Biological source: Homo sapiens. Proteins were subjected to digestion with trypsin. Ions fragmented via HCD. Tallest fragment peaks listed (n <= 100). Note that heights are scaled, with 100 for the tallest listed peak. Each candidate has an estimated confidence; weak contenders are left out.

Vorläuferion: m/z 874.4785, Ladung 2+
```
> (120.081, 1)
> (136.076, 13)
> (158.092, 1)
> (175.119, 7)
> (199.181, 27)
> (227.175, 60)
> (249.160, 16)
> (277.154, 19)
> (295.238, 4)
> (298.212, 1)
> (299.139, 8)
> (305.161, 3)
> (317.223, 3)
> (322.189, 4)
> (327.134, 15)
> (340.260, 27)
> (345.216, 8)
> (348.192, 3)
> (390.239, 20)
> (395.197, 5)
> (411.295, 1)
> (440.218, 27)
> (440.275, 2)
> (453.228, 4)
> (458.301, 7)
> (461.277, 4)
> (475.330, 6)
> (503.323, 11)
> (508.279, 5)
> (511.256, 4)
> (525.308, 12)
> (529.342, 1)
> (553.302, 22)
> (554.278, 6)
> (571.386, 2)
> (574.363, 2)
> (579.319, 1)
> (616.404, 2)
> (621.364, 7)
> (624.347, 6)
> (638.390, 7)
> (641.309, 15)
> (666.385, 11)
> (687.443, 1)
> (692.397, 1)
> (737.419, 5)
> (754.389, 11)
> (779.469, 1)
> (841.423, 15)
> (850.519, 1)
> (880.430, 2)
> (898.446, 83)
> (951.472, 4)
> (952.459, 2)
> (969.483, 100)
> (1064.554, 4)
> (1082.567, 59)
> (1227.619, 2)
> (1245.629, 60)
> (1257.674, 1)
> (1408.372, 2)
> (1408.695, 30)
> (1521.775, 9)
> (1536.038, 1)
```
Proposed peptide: ILLYYIAGSLSTMFR
ID confidence: 99%
Modifications: none
Elemental formula: C83H130N18O21S
Monoisotopic mass: 1746.9379 Da
Explained intensity: 89%
Bonds covered: 13 of 14
Protein: Histone acetyltransferase type B catalytic subunit (HAT1, O14929)
Residues: 74-88
Stretches of unproven order: none
Peak assignments:
immonium F 120.081
immonium Y 136.076
y1-NH3 158.092
y1 175.119
a2 199.181
b2 227.175
int LY-CO 249.160
int LY 277.154
int YY-CO 299.139
y2-NH3 305.161
y2 322.189
int YY 327.134
b3 340.260
int YIA 348.192
int LLY 390.239
int LYY 440.218
y3 453.228
a4 475.330
b4 503.323
int YYIA 511.256
int LLYY 553.302
y4 554.278
a5 638.390
y5 641.309
b5 666.385
y6 754.389
b6 779.469
y7 841.423
y8-H2O 880.430
y8 898.446
y9-H2O 951.472
y9-NH3 952.459
y9 969.483
y10-H2O 1064.554
y10 1082.567
y11-H2O 1227.619
y11 1245.629
y12 1408.695
y13 1521.775